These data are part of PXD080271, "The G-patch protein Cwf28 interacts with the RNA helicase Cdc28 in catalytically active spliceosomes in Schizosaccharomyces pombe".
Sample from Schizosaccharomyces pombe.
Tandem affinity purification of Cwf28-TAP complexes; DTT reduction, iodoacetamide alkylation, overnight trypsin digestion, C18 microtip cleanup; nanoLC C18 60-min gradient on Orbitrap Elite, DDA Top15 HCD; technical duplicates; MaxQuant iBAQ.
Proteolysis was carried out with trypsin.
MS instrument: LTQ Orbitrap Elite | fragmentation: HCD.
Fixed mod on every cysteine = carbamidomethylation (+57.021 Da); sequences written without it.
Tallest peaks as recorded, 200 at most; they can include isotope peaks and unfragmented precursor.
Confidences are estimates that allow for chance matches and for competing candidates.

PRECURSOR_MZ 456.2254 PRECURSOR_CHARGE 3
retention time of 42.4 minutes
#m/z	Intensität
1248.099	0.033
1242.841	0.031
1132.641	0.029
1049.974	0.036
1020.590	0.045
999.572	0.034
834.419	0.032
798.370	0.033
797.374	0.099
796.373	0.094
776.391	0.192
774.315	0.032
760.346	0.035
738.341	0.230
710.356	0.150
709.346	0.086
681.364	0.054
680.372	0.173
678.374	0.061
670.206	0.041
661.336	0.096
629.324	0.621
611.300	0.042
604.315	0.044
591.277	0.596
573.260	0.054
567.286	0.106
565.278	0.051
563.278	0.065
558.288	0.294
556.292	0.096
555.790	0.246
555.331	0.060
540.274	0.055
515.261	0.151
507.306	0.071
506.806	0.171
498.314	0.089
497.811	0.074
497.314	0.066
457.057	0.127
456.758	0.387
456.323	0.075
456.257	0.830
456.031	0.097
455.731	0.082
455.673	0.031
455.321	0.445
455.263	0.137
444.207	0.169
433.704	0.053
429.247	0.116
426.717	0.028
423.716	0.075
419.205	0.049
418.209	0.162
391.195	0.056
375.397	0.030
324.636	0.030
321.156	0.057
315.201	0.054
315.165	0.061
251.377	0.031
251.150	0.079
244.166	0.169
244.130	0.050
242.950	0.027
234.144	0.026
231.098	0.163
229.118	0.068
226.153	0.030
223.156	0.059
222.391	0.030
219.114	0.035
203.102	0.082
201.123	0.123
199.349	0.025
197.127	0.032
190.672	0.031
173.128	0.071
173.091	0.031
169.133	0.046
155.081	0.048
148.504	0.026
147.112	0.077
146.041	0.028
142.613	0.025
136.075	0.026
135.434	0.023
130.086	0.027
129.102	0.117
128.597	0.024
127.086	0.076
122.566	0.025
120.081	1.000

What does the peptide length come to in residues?
12 residues in total.

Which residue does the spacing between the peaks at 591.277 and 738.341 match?
The gap comes to 147.064. The residue that fits is phenylalanine (F), residue mass 147.068.

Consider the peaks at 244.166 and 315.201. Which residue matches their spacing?
It works out to 71.035, which fits alanine (A) (residue mass 71.037).

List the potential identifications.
{"KDEAFFAENAPK": 0.99}

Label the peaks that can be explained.
147.112: y1
244.166: y2
315.201: y3
429.247: y4
558.288: y5
629.324: y6
315.165: y6++
776.391: y7
244.130: b2
122.566: b2++
444.207: b4
591.277: b5
738.341: b6
129.102: y1-H2O
130.086: y1-NH3
226.153: y2-H2O
540.274: y5-H2O
573.260: b5-H2O
563.278: a5
219.114: int AF
120.081: imm. F

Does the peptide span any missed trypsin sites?
It contains 1, located after K1.

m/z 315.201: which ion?
You are looking at y3 at m/z 315.201, which corresponds to the last 3 residues (APK), charge 1+.

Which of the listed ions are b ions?
b2, b4, b5 and b6.